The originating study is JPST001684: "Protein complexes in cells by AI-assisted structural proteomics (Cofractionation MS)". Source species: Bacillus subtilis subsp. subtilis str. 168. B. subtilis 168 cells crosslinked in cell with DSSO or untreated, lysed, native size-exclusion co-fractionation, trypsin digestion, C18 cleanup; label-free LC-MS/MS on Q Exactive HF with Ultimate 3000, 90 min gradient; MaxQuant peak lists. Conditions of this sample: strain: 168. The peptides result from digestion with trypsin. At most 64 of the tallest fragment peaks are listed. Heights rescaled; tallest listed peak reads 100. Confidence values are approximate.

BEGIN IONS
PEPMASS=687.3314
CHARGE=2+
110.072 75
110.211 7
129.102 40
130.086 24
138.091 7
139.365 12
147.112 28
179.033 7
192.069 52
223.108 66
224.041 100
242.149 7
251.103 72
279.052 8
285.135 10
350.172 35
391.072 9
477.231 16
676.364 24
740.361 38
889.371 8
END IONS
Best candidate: SYVFHPYSM(ox)VK 90%
Modified residues: oxidation on M9
Calculated monoisotopic mass: 1372.6486 Da
Matched intensity: 64%
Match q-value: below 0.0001
Source protein: Peptide chain release factor 2 (prfB, P28367)
Position in protein: 324-334
Species: Bacillus subtilis
Neutral mass: 1372.648 Da
Residues whose order the peaks leave open: S1-Y2, F4-H5, P6-V10
Matched peaks: immonium H at 110.07, b2+ at 251.10, a2+ at 223.11, y1-H2O+ at 129.10, y6+ at 740.36, b3+ at 350.17, y1+ at 147.11, y6-CH4SO+ at 676.36, y1-NH3+ at 130.09, internal-FH at 285.14